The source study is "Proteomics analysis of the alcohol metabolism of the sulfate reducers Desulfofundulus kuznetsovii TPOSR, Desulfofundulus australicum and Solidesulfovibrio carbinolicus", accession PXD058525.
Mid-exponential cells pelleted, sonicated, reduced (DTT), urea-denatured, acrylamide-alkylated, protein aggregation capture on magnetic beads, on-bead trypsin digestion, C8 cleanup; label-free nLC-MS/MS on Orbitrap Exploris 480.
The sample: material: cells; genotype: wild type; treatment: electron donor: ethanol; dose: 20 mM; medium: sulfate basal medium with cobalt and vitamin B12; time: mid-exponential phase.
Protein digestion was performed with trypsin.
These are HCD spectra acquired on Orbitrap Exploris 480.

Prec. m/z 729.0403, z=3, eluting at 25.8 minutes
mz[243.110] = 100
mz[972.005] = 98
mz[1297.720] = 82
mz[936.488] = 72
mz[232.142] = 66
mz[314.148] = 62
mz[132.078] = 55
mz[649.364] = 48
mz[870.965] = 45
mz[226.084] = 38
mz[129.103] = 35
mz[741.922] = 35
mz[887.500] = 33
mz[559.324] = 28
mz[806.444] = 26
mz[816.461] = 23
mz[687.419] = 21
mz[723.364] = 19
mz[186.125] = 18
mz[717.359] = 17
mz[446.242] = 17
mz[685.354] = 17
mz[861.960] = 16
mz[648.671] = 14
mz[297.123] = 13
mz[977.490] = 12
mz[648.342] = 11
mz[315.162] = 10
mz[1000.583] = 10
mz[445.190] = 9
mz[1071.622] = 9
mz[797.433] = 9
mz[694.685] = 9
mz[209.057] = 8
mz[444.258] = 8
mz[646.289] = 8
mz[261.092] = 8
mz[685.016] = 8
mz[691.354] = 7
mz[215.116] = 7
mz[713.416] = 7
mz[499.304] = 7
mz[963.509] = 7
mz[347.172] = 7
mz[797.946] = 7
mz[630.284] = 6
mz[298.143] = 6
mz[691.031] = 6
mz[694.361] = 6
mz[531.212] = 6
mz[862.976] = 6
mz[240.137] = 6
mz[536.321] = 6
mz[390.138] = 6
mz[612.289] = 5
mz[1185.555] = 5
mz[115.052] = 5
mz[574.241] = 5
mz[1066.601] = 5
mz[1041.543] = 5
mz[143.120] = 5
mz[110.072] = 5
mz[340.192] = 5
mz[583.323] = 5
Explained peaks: y2 +GR (232.142), y3 +D (347.172), y4 +V (446.242), y5 +I (559.324), y6 +K (687.419), y7 +E (816.461), y8 +A (887.500), y8^2 (444.258), y9 +I (1000.583), y10 +A (1071.622), y12 +PE (1297.720), y12^2 (649.364), y13^2 +K (713.416), y14^2 +G (741.922), y15^2 +E (806.444), y16^2 +E (870.965), y17^2 +M (936.488), y18^2 +A (972.005), y18^3 (648.342), b2 +NQ (243.110), b3 +A (314.148), b4 +M (445.190), b18^2 (977.490), y15-H2O^2 (797.433), y16-H2O^2 (861.960), b2-NH3 (226.084), b3-NH3 (297.123), a2 (215.116), precursor-NH3^3 (723.364), int(GK) (186.125), int(ME) (261.092), int(PEA) (298.143), int(MEE) (390.138), y18^3+i (648.671)
Match: NQAMEEGKPEAIAEKIVDGR
How sure: near certain, 99%
Other candidates: nothing close
PTMs: none; Formula: C91H153N27O33S; Theoretical neutral mass: 2184.0845 Da; Precursor error: +6.7 ppm; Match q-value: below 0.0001; Neutral mass: 2184.099 Da